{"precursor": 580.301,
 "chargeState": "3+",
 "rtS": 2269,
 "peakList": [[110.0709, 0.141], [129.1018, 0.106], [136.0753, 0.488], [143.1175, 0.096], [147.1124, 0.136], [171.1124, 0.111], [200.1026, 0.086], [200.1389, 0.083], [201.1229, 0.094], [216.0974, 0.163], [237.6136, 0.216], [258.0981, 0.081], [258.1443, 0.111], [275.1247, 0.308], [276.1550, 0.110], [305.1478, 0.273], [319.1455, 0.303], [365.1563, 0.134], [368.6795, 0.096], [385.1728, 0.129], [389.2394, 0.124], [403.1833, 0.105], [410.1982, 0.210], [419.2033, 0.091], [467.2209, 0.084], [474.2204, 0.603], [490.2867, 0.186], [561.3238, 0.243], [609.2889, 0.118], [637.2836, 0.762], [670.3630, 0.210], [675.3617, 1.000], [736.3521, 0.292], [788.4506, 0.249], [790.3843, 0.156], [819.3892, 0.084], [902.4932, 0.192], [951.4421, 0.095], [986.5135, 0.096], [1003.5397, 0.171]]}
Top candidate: HHQAYVTNLNATLEK
Probability: 99%
Not ruled out: -
Molecular formula: C76H119N23O24
Monoisotopic mass: 1737.8798 Da
Explained intensity: 86%
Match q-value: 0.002
Measured neutral mass: 1737.881 Da
Residues whose order the peaks leave open: none
Explained peaks:
- 147.1124: y1+
- 276.1550: y2+
- 389.2394: y3+
- 490.2867: y4+
- 561.3238: y5+
- 675.3617: y6+
- 788.4506: y7+
- 902.4932: y8+
- 1003.5397: y9+
- 275.1247: b2+
- 403.1833: b3+
- 474.2204: b4+
- 237.6136: b4++
- 637.2836: b5+
- 319.1455: b5++
- 736.3521: b6+
- 368.6795: b6++
- 419.2033: b7++
- 951.4421: b8+
- 129.1018: y1-H2O+
- 258.1443: y2-H2O+
- 986.5135: y9-NH3+
- 385.1728: b3-H2O+
- 819.3892: b7-H2O+
- 410.1982: b7-H2O++
- 467.2209: b8-H2O++
- 609.2889: a5+
- 200.1026: internal QA
- 201.1229: internal VT
- 216.0974: internal TN
- 110.0709: immonium H
- 136.0753: immonium Y

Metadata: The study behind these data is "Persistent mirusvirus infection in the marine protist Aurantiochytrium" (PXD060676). Sample details: organism: Aurantiochytrium limacinum; strain: ATCC MYA-1381. Proteins were proteolysed with trypsin. Precursors were fragmented using HCD; instrument: Orbitrap Fusion Lumos.